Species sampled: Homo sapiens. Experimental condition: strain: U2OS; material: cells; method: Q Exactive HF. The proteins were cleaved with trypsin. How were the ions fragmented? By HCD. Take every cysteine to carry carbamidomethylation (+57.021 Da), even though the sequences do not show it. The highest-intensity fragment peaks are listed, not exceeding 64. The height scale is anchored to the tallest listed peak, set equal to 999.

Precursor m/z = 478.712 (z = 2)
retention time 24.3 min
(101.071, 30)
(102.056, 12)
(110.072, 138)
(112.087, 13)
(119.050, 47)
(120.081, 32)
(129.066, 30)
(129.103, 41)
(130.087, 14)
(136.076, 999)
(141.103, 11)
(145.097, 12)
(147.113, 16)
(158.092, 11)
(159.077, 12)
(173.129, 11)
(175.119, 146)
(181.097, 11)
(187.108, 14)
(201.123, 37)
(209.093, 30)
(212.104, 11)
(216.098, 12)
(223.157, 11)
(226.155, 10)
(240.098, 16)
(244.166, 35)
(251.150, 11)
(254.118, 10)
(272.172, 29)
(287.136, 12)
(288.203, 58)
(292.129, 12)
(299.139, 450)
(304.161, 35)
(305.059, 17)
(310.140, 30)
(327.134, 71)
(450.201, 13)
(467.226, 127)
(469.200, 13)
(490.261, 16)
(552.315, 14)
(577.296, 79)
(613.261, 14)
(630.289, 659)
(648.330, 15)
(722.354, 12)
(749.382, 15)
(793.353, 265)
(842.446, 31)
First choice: YYYYER (near certain)
Explained intensity: 75%
Backbone bonds with an ion: 5 of 5
Protein: E3 ubiquitin-protein ligase Topors (TOPORS, Q9NS56)
Species: Homo sapiens
Residues whose order the peaks leave open: none
Peak identities: 136.076: Y immonium, 630.289: y(4), 299.139: a(2), 793.353: y(5), 175.119: y(1), 467.226: y(3), 327.134: b(2), 304.161: y(2), 613.261: y(4)-NH3, 450.201: y(3)-NH3, 112.087: R-NH3 immonium, 287.136: y(2)-NH3, 102.056: E immonium, 158.092: y(1)-NH3